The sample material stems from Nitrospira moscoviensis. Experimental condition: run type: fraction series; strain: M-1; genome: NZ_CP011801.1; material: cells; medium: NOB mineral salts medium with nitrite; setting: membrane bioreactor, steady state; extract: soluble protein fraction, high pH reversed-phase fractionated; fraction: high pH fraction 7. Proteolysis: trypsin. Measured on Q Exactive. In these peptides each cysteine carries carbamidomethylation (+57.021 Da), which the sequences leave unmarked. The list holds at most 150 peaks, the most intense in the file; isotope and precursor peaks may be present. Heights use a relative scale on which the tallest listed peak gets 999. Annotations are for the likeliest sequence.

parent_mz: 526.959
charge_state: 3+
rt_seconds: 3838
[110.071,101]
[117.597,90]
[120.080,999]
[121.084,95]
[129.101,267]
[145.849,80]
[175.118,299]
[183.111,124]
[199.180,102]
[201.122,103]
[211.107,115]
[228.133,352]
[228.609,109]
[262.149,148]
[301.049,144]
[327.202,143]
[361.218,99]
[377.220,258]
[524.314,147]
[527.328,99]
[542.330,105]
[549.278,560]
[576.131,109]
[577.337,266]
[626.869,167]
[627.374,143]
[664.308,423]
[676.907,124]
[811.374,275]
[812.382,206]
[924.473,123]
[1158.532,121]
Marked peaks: 175.118 y1, 262.149 y2, 361.218 y3, 549.278 y5, 664.308 y6, 811.374 y7, 924.473 y8, 542.330 b5, 183.111 b2-NH3, 524.314 b5-H2O, 120.080 imm F, 121.084 imm F+i, 812.382 y7+i
Match: AKQTILLFDGMVSR (prob. 99%)
Elemental formula: C70H119N19O20S
Calculated mass: 1577.8599 Da
Bond coverage: 8 of 13
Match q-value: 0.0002
Species: Nitrospira moscoviensis
Stretches of unproven order: A1-I5, G10-M11